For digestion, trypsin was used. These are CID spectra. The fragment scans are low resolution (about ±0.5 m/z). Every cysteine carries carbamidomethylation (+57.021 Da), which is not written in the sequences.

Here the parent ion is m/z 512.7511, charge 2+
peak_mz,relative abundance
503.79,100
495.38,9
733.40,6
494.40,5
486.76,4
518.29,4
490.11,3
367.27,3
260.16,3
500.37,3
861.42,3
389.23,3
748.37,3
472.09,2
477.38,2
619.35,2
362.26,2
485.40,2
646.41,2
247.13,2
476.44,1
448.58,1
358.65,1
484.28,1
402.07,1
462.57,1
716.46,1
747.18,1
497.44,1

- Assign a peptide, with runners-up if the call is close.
  QYSQEELK
P(correct): 99%

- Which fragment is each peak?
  [(260.16, "y2+"), (367.27, "y6++"), (389.23, "y3+"), (490.11, "b4-NH3+"), (500.37, "y4-H2O+"), (503.79, "prec-H2O++"), (518.29, "y4+"), (733.40, "y6+"), (748.37, "b6-NH3+"), (861.42, "b7-NH3+")]